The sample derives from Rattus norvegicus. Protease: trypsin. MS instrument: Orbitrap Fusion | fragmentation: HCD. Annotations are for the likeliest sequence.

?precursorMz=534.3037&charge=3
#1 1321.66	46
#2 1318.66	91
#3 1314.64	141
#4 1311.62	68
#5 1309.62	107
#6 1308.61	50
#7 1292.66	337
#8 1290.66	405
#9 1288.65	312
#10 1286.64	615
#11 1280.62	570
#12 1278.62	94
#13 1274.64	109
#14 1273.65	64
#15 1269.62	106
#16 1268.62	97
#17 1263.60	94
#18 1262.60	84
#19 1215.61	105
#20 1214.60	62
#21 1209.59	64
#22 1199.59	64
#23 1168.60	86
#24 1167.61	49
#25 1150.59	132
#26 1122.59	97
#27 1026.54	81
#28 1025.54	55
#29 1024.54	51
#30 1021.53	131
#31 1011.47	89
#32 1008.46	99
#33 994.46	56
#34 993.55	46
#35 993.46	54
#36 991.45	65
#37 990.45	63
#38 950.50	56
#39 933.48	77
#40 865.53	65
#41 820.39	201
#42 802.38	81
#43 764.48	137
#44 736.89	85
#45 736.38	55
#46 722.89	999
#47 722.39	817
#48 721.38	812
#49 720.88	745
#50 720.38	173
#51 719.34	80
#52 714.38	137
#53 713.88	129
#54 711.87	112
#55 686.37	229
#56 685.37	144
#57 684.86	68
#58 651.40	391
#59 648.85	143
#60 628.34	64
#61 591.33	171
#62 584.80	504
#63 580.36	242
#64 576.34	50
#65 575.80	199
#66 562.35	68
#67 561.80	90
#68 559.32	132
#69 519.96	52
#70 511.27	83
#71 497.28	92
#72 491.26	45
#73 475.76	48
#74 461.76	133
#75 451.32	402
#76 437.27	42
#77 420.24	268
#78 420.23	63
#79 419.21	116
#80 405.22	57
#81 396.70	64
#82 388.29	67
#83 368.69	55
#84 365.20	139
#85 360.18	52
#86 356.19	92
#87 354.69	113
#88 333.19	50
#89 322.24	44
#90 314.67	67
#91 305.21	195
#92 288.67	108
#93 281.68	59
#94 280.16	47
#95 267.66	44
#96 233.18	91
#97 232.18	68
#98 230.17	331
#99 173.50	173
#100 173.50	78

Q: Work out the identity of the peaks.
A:
451.32  y1
580.36  y2
651.40  y3
764.48  y4
865.53  y5
591.33  y7 2+
420.24  b1
576.34  b2
288.67  b2 2+
368.69  b3 2+
419.21  b4 2+
950.50  b5
475.76  b5 2+
511.27  b6 2+
1150.59  b7
575.80  b7 2+
562.35  y2-H2O
281.68  y2-H2O 2+
559.32  b2-NH3
280.16  b2-NH3 2+
719.34  b3-NH3
360.18  b3-NH3 2+
820.39  b4-NH3
933.48  b5-NH3
1122.59  a7
305.21  tag ion

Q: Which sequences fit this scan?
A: [TMTpro]-DRC[Carbamidomethyl]TLAEK[TMTpro]
Assignment confidence: 99%

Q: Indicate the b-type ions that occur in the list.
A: b1, b2, b3, b4, b5, b6 and b7.

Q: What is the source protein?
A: Cofilin-1 (Cfl1, P45592), residues 145 to 152.

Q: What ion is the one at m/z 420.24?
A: You are looking at b1 at m/z 420.24, which corresponds to the first residue (D), charge 1+.

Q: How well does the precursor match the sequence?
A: Taking 534.3039 as the calculated m/z, the error equals -0.4 ppm.